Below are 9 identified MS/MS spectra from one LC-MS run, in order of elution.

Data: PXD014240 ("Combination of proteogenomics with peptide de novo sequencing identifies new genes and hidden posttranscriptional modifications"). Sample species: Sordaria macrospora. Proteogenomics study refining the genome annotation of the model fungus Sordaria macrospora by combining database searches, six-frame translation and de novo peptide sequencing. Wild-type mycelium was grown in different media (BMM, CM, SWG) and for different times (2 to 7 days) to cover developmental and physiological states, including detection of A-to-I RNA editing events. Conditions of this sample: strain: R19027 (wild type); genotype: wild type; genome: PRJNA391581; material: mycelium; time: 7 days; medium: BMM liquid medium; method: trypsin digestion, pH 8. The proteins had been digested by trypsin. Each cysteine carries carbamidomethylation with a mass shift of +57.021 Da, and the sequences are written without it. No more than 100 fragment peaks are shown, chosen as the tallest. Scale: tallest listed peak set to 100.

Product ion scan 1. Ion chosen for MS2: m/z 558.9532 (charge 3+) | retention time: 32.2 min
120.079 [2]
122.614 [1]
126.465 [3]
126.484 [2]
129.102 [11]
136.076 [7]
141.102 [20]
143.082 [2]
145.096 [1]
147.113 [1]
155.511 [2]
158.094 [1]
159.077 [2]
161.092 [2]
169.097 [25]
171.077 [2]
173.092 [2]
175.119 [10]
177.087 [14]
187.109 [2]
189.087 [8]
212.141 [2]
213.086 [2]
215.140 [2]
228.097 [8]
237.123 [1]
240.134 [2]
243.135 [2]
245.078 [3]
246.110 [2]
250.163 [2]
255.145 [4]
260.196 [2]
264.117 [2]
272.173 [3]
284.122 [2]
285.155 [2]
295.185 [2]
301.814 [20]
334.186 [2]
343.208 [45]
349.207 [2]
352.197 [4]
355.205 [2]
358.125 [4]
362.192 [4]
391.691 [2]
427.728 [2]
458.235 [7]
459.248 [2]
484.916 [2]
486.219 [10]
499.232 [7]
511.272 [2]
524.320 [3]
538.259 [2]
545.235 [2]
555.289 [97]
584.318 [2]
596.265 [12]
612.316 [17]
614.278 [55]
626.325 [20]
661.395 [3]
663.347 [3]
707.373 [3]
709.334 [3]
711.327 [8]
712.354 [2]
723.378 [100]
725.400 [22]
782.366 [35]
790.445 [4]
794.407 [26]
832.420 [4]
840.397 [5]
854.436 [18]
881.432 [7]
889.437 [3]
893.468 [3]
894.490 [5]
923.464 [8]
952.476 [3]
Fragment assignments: 175.119 -> y1, 272.173 -> y2, 343.208 -> y3, 458.235 -> y4, 555.289 -> y5, 626.325 -> y6, 723.378 -> y7, 362.192 -> y7++, 794.407 -> y8, 893.468 -> y9, 358.125 -> b3, 486.219 -> b4, 614.278 -> b5, 711.327 -> b6, 782.366 -> b7, 391.691 -> b7++, 881.432 -> b8, 952.476 -> b9, 158.094 -> y1-NH3, 255.145 -> y2-NH3, 538.259 -> y5-NH3, 596.265 -> b5-H2O, 141.102 -> internal-PA-CO, 169.097 -> internal-PA, 213.086 -> internal-PD, 240.134 -> internal-APA, 245.078 -> internal-DE, 284.122 -> internal-APD
Peptide call: (ac)-ADEKQPAVAPAPDAPR [99%]

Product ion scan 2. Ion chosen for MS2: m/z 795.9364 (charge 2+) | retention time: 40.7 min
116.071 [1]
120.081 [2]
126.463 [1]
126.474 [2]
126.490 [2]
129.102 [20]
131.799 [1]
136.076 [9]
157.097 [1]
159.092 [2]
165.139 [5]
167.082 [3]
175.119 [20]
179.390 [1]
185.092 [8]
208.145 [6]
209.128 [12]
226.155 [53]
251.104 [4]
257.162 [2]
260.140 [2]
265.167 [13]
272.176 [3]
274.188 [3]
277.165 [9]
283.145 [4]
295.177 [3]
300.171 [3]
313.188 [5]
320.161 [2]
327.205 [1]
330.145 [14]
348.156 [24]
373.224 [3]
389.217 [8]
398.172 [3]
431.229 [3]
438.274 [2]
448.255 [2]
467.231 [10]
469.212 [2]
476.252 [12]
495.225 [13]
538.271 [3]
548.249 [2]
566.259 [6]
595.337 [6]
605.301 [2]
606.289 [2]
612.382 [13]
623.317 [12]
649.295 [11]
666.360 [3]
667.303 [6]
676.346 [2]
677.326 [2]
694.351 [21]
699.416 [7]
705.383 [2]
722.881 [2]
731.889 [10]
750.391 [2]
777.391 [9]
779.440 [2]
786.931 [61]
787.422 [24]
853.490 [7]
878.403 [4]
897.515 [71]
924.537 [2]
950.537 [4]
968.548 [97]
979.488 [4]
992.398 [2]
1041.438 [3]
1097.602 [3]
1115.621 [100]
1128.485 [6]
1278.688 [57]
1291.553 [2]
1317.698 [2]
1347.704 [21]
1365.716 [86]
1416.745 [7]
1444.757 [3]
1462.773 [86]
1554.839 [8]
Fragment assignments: 175.119 -> y1, 274.188 -> y2, 612.382 -> y5, 699.416 -> y6, 897.515 -> y8, 968.548 -> y9, 1115.621 -> y10, 1278.688 -> y11, 1365.716 -> y12, 1462.773 -> y13, 731.889 -> y13++, 226.155 -> b2, 313.188 -> b3, 476.252 -> b4, 623.317 -> b5, 694.351 -> b6, 979.488 -> b9, 1317.698 -> b12, 1416.745 -> b13, 257.162 -> y2-NH3, 779.440 -> y7-NH3, 950.537 -> y9-H2O, 1097.602 -> y10-H2O, 1347.704 -> y12-H2O, 1444.757 -> y13-H2O, 722.881 -> y13-H2O++, 208.145 -> b2-H2O, 209.128 -> b2-NH3, 295.177 -> b3-H2O, 605.301 -> b5-H2O, 606.289 -> b5-NH3, 676.346 -> b6-H2O, 677.326 -> b6-NH3, 777.391 -> b7-H2O, 448.255 -> a4, 666.360 -> a6, 786.931 -> precursor-H2O++, 787.422 -> precursor-NH3++, 157.097 -> internal-PS-CO, 167.082 -> internal-PS-H2O, 185.092 -> internal-PS, 251.104 -> internal-SY, 320.161 -> internal-FAT, 330.145 -> internal-PSY-H2O, 348.156 -> internal-PSY, 398.172 -> internal-SYF, 438.274 -> internal-PQLV, 469.212 -> internal-SYFA, 495.225 -> internal-PSYF, 566.259 -> internal-PSYFA, 120.081 -> F immonium, 136.076 -> Y immonium
Peptide call: KPSYFATPSPQLVR [99%]

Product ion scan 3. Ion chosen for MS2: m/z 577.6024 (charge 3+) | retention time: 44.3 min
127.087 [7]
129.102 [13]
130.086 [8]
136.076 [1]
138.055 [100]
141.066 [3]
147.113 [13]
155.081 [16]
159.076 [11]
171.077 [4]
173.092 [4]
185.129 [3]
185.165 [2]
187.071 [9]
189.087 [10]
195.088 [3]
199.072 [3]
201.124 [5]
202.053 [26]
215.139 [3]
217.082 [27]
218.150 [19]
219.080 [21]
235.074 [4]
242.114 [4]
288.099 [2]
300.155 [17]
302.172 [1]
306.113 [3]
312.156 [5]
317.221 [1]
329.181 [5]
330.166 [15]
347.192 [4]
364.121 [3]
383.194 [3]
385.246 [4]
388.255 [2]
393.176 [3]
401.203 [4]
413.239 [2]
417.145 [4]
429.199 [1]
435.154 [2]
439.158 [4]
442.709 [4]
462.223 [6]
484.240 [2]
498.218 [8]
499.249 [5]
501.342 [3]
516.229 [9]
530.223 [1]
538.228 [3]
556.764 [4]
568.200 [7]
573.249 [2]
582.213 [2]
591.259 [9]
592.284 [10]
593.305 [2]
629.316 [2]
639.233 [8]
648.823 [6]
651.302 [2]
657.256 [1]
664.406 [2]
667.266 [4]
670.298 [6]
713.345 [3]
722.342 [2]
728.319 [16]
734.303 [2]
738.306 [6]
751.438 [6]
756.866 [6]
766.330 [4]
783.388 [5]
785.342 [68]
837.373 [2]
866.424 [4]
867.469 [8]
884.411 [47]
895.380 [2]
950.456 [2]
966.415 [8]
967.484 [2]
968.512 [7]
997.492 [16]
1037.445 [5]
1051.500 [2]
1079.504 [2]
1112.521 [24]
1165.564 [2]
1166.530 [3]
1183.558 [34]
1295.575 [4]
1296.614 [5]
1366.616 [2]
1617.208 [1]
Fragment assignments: 147.113 -> y1, 218.150 -> y2, 347.192 -> y3, 462.223 -> y4, 591.259 -> y5, 728.319 -> y6, 785.342 -> y7, 393.176 -> y7++, 884.411 -> y8, 442.709 -> y8++, 997.492 -> y9, 499.249 -> y9++, 1112.521 -> y10, 556.764 -> y10++, 1183.558 -> y11, 592.284 -> y11++, 648.823 -> y12++, 713.345 -> y13++, 756.866 -> y14++, 219.080 -> b2, 306.113 -> b3, 435.154 -> b4, 734.303 -> b7, 129.102 -> y1-H2O, 130.086 -> y1-NH3, 201.124 -> y2-NH3, 329.181 -> y3-H2O, 330.166 -> y3-NH3, 573.249 -> y5-H2O, 1166.530 -> y11-NH3, 155.081 -> b2-CH4SO, 242.114 -> b3-CH4SO, 288.099 -> b3-H2O, 417.145 -> b4-H2O, 484.240 -> b5-CH4SO, 530.223 -> b5-H2O, 783.388 -> b8-CH4SO, 159.076 -> internal-AD-CO, 185.129 -> internal-IA, 187.071 -> internal-AD, 189.087 -> internal-SE-CO, 195.088 -> internal-GH, 199.072 -> internal-SE-H2O, 217.082 -> internal-SE, 235.074 -> internal-M(ox)S, 300.155 -> internal-IAD, 401.203 -> internal-SEIA, 413.239 -> internal-IADI, 429.199 -> internal-EIAD, 439.158 -> internal-GHED
Peptide call: AM(ox)SEIADIVGHEDEAK [99%]

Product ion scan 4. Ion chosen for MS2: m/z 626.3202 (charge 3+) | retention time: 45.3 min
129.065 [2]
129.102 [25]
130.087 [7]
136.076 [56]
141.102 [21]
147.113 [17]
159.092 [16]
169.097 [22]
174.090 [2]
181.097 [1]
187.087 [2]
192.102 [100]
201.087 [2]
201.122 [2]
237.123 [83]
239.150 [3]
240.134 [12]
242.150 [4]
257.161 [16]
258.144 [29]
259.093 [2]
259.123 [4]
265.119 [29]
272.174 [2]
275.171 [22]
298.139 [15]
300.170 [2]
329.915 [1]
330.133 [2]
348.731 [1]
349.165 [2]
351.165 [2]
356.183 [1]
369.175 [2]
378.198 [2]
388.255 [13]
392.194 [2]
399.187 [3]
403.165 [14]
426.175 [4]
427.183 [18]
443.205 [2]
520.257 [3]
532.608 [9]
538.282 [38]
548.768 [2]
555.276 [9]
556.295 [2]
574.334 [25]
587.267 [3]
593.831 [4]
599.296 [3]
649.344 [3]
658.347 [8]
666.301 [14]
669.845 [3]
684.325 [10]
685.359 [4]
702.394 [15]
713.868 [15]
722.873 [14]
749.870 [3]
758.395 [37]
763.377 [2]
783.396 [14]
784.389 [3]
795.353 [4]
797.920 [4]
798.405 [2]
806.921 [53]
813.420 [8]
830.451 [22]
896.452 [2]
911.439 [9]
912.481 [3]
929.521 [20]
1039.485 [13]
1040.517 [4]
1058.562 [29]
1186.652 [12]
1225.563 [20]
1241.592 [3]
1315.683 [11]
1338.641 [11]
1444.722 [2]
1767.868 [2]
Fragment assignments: 147.113 -> y1, 275.171 -> y2, 388.255 -> y3, 574.334 -> y4, 702.394 -> y5, 830.451 -> y6, 929.521 -> y7, 1058.562 -> y8, 1186.652 -> y9, 593.831 -> y9++, 658.347 -> y10++, 722.873 -> y11++, 758.395 -> y12++, 806.921 -> y13++, 538.282 -> y13+++, 265.119 -> b2, 129.102 -> y1-H2O, 130.087 -> y1-NH3, 257.161 -> y2-H2O, 258.144 -> y2-NH3, 685.359 -> y5-NH3, 813.420 -> y6-NH3, 649.344 -> y10-H2O++, 713.868 -> y11-H2O++, 797.920 -> y13-H2O++, 798.405 -> y13-NH3++, 237.123 -> a2, 141.102 -> internal-PA-CO, 169.097 -> internal-PA, 201.087 -> internal-AE, 242.150 -> internal-IQ, 259.093 -> internal-EE, 272.174 -> internal-WI-CO, 298.139 -> internal-PAE, 300.170 -> internal-WI, 399.187 -> internal-TPAE, 427.183 -> internal-PAEE, 443.205 -> internal-QQW, 555.276 -> internal-PAEEK, 136.076 -> Y immonium, 159.092 -> W immonium
Peptide call: YTPAEEKEVQQWIQK [99%]

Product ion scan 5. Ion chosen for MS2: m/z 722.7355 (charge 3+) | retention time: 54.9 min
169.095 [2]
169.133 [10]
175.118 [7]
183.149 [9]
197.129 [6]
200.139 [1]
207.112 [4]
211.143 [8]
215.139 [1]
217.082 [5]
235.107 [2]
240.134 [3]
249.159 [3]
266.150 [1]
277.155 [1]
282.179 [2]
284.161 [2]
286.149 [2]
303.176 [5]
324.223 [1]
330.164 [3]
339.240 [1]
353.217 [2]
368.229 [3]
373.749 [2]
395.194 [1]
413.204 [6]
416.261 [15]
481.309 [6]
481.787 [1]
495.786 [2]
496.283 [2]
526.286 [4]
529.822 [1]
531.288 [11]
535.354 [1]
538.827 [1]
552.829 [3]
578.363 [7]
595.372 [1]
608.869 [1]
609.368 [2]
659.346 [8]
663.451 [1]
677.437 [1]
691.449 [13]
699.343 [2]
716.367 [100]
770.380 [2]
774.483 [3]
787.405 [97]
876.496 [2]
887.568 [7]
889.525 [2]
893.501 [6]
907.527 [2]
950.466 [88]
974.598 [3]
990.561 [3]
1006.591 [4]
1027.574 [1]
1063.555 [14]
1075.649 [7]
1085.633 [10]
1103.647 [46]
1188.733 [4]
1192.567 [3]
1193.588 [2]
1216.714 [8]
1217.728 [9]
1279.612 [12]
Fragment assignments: 175.118 -> y1, 303.176 -> y2, 416.261 -> y3, 531.288 -> y4, 266.150 -> y4++, 659.346 -> y5, 716.367 -> y6, 787.405 -> y7, 950.466 -> y8, 1063.555 -> y9, 1279.612 -> y11, 211.143 -> b2, 282.179 -> b3, 353.217 -> b4, 481.309 -> b5, 578.363 -> b6, 691.449 -> b7, 887.568 -> b9, 974.598 -> b10, 1103.647 -> b11, 1216.714 -> b12, 608.869 -> b12++, 286.149 -> y2-NH3, 699.343 -> y6-NH3, 770.380 -> y7-NH3, 1085.633 -> b11-H2O, 183.149 -> a2, 663.451 -> a7, 1075.649 -> a11, 1188.733 -> a12, 169.095 -> internal-PA, 169.133 -> internal-PV-CO, 197.129 -> internal-PV, 200.139 -> internal-AK, 207.112 -> internal-YA-CO, 217.082 -> internal-SE, 235.107 -> internal-YA, 240.134 -> internal-PAA, 249.159 -> internal-LY-CO, 277.155 -> internal-LY, 284.161 -> internal-PVS, 330.164 -> internal-SEL, 339.240 -> internal-KPI, 368.229 -> internal-PAAK, 413.204 -> internal-PVSE, 526.286 -> internal-PVSEL
Peptide call: LPAAKPIPVSELYAGQDIQR [99%]

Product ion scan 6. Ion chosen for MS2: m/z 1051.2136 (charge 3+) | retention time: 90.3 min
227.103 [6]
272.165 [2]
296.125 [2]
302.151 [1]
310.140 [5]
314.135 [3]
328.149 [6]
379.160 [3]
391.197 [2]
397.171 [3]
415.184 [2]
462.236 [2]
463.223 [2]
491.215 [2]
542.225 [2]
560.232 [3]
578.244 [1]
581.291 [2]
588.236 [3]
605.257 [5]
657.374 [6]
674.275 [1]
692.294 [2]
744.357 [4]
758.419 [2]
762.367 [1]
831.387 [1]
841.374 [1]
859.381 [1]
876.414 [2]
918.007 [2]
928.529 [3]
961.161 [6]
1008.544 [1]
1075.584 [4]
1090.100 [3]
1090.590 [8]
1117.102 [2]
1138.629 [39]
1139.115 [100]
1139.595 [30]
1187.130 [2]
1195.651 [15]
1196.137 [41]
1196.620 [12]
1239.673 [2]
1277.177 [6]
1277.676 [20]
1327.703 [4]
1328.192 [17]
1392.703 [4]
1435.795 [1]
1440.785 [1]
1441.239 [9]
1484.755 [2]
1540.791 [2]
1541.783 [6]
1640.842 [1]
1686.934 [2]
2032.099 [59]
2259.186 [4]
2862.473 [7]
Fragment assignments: 928.529 -> y8, 1686.934 -> y15, 2032.099 -> y18, 1090.100 -> y19++, 1138.629 -> y20++, 1195.651 -> y21++, 1277.177 -> y22++, 1327.703 -> y23++, 272.165 -> b3, 762.367 -> b7, 876.414 -> b8, 1435.795 -> y13-NH3, 2259.186 -> y20-NH3, 1187.130 -> y21-NH3++, 581.291 -> b6-H2O, 744.357 -> b7-H2O, 859.381 -> b8-NH3, 2862.473 -> b26-H2O, 296.125 -> internal-SPE-H2O, 314.135 -> internal-SPE, 415.184 -> internal-SPET, 491.215 -> internal-PETY, 605.257 -> internal-PETYN
Peptide call: LASPETYNPFPTFAYTGPLRPVYPLSPR [90%]
Likely co-fragmented peptide: ATFAAVSNTYGFLTPNLWK (2+), giving 462.236 -> b5, 657.374 -> y5, 1540.791 -> y13, 1541.783 -> b15

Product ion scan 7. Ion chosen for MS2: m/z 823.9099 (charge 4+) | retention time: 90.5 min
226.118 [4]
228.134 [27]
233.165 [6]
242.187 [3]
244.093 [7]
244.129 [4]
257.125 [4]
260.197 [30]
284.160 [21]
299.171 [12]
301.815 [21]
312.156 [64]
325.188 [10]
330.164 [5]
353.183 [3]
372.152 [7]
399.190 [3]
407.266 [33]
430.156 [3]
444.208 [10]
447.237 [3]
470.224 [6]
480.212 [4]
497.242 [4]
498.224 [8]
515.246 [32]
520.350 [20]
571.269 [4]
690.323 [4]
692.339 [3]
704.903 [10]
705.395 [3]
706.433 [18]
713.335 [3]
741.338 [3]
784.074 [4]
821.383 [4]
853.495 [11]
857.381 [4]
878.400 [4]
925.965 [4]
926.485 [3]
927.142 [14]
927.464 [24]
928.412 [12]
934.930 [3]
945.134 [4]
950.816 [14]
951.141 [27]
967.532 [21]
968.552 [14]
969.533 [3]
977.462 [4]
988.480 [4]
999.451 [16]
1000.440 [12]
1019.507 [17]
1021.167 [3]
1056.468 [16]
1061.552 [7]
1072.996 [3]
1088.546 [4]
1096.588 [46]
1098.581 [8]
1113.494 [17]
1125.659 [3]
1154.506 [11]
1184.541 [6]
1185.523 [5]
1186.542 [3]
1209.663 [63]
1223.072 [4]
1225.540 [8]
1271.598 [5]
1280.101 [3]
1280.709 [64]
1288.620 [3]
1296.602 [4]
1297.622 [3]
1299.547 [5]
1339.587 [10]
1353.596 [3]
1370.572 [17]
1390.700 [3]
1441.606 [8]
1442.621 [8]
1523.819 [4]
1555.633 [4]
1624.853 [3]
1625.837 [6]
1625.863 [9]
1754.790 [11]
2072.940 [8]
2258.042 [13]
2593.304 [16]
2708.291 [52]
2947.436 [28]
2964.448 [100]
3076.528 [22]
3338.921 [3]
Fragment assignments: 260.197 -> y2, 407.266 -> y3, 520.350 -> y4, 706.433 -> y5, 853.495 -> y6, 967.532 -> y7, 1096.588 -> y8, 1209.663 -> y9, 1280.709 -> y10, 704.903 -> y11++, 1523.819 -> y12, 1624.853 -> y13, 988.480 -> y25+++, 3076.528 -> y26, 330.164 -> b3, 444.208 -> b4, 515.246 -> b5, 242.187 -> y2-H2O, 312.156 -> b3-H2O, 497.242 -> b5-H2O, 498.224 -> b5-NH3, 1154.506 -> b11-H2O, 257.125 -> internal-NAA, 299.171 -> internal-LNA, 372.152 -> internal-NAAD, 430.156 -> internal-ADQD, 447.237 -> internal-FWL, 571.269 -> internal-PETDK
Peptide call: DTLNAADQDIDRNPETDKALENFWLFIK [99%]

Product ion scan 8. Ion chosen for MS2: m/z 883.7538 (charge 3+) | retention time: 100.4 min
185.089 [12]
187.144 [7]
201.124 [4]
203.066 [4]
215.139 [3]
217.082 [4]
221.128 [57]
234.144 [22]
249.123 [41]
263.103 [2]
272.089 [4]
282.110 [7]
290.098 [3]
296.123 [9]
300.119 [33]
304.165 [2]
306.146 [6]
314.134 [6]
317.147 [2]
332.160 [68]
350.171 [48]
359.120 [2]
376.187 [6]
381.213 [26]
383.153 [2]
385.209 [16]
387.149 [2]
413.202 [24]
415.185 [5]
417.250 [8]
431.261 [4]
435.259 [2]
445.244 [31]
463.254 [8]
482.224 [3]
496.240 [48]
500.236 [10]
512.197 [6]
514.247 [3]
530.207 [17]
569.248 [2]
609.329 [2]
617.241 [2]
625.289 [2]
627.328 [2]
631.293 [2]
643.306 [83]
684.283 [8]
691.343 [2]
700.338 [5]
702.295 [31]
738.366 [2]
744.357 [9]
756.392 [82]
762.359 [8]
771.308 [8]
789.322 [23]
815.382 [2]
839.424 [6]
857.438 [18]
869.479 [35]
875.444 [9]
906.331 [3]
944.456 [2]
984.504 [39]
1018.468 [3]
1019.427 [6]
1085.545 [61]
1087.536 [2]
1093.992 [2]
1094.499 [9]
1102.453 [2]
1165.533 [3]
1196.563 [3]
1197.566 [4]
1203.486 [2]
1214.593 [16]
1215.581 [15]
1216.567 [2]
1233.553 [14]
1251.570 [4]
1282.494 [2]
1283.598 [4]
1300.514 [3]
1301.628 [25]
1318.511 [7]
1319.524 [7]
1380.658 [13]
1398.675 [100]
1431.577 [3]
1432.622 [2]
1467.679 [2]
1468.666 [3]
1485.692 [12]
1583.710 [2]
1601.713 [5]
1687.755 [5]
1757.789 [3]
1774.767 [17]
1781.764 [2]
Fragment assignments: 234.144 -> y2, 381.213 -> y3, 496.240 -> y4, 643.306 -> y5, 756.392 -> y6, 869.479 -> y7, 984.504 -> y8, 1085.545 -> y9, 1214.593 -> y10, 1301.628 -> y11, 1398.675 -> y12, 1485.692 -> y13, 1687.755 -> y15, 944.456 -> y17++, 1093.992 -> y20++, 249.123 -> b2, 350.171 -> b3, 463.254 -> b4, 762.359 -> b7, 875.444 -> b8, 1251.570 -> b12, 625.289 -> y5-H2O, 1196.563 -> y10-H2O, 1197.566 -> y10-NH3, 1283.598 -> y11-H2O, 1380.658 -> y12-H2O, 1467.679 -> y13-H2O, 1468.666 -> y13-NH3, 1583.710 -> y14-NH3, 1757.789 -> y16-NH3, 332.160 -> b3-H2O, 445.244 -> b4-H2O, 744.357 -> b7-H2O, 857.438 -> b8-H2O, 1233.553 -> b12-H2O, 221.128 -> a2, 435.259 -> a4, 187.144 -> internal-TL-CO, 201.124 -> internal-IS, 203.066 -> internal-SD, 215.139 -> internal-TL, 217.082 -> internal-SE, 263.103 -> internal-FD, 272.089 -> internal-SSD-H2O, 282.110 -> internal-PSD-H2O, 290.098 -> internal-SSD, 296.123 -> internal-PSE-H2O, 300.119 -> internal-PSD, 314.134 -> internal-PSE, 376.187 -> internal-LFD, 387.149 -> internal-SDSP, 413.202 -> internal-LPSD, 415.185 -> internal-PSET, 500.236 -> internal-PSDIS, 530.207 -> internal-PSETD
Peptide call: TFTLPSDISSDSPSETDILFDFSK [99%]

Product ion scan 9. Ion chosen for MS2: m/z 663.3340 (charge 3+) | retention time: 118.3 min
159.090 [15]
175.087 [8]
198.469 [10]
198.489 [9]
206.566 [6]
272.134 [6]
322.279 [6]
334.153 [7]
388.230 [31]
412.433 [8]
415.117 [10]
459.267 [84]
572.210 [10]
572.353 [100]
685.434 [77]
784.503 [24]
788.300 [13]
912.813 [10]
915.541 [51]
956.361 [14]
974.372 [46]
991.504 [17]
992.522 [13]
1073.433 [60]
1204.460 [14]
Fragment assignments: 388.230 -> y3, 459.267 -> y4, 572.353 -> y5, 685.434 -> y6, 784.503 -> y7, 915.541 -> y8, 788.300 -> b7, 974.372 -> b8, 1073.433 -> b9, 272.134 -> y2-NH3, 956.361 -> b8-H2O, 159.090 -> W immonium
Peptide call: DPTEEESWVMVLLAVNR [99%]